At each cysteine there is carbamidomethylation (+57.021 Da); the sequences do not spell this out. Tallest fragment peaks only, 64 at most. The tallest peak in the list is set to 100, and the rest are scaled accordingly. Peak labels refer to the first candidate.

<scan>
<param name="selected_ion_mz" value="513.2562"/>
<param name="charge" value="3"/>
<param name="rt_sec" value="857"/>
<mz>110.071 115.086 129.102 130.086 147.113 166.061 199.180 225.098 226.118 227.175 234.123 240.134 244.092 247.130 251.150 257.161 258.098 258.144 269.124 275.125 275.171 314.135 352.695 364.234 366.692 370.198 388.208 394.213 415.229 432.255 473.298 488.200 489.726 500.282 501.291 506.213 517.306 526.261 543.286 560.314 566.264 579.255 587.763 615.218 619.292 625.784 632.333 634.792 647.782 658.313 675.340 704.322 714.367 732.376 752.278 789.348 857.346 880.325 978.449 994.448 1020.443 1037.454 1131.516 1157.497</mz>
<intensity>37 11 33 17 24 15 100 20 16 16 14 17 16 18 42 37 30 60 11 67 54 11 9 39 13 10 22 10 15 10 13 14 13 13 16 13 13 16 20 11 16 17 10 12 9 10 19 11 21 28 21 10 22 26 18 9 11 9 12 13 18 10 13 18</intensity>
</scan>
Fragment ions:
147.113,y1
275.171,y2
432.255,y3
560.314,y4
675.340,y5
587.763,y10++
227.175,b2
364.234,b3
501.291,b4
251.150,b4++
732.376,b7
366.692,b7++
978.449,b9
489.726,b9++
129.102,y1-H2O
130.086,y1-NH3
257.161,y2-H2O
258.144,y2-NH3
415.229,y3-NH3
543.286,y4-NH3
658.313,y5-NH3
789.348,y6-NH3
1020.443,y9-NH3
1157.497,y10-NH3
579.255,y10-NH3++
647.782,y11-NH3++
704.322,y12-NH3++
714.367,b7-H2O
199.180,a2
473.298,a4
225.098,int HS
244.092,int DQ
247.130,int HH-CO
275.125,int HH
388.208,int IHH
110.071,immonium H
Suggested sequence: IIHHSGSMDQR[Deamidated]QK - high
Mods: citrullination on R11; Theoretical neutral mass: 1536.7467 Da; Precursor mass error: +0.0 ppm; Intensity explained: 71%; Source protein: 1-phosphatidylinositol 4,5-bisphosphate phosphodiesterase delta-1 (PLCD1, P51178); Taxon: Homo sapiens; Order not fixed by the main ion series: S5-S7

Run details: Material from Homo sapiens was analysed. Experimental condition: clinical group: histologically normal; time: adult; material: spinal cord; extract: basic reversed-phase peptide fractionation; method: basic reversed-phase fractionation, LTQ Orbitrap Elite; fraction: 06. Cleavage enzyme: trypsin. Fragmentation: HCD.